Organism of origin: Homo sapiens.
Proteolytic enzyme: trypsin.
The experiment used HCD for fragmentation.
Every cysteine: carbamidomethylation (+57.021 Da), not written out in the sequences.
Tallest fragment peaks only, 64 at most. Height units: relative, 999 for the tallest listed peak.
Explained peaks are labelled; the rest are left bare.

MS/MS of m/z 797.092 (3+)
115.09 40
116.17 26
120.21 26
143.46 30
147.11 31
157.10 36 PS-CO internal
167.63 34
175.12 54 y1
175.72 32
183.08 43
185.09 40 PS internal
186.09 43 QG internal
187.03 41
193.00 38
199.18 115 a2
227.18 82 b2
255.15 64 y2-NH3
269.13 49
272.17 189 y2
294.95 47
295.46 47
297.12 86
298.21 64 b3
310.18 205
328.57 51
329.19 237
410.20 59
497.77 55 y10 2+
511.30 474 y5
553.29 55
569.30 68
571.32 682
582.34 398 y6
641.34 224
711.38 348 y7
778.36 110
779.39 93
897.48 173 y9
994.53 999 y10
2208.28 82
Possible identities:
#1 ILAAQGQLSAQGGAQPSVEAPAAPR with an M+1 precursor (favoured)